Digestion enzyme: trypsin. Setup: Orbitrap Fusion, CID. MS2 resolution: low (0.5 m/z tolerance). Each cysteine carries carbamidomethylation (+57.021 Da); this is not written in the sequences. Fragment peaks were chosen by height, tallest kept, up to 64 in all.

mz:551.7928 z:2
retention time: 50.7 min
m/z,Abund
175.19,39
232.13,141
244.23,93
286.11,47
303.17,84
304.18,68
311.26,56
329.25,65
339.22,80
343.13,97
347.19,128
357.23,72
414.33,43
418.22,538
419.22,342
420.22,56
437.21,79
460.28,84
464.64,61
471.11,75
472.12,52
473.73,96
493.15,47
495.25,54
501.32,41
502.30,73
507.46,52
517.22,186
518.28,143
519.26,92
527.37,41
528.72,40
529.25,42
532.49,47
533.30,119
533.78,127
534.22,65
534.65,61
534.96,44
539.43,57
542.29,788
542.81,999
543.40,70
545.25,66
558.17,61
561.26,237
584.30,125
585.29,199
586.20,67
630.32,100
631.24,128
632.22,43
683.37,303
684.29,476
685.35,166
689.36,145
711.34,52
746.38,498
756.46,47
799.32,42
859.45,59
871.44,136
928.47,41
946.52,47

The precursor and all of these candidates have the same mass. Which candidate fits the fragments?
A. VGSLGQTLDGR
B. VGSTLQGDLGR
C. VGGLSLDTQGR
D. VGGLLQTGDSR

It's A: VGSLGQTLDGR. Ion types: b and y; matched: 18 for A, 12 for B, 10 for C and 6 for D.

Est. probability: 99%
Labelled peaks: 175.19: y1; 232.13: y2; 244.23: b3; 339.22: b4-18; 347.19: y3; 357.23: b4; 414.33: b5; 460.28: y4; 473.73: y9^2; 502.30: y10^2; 542.29: b6; 542.81: precursor-18^2; 561.26: y5; 689.36: y6; 746.38: y7; 756.46: b8; 859.45: y8; 871.44: b9; 946.52: y9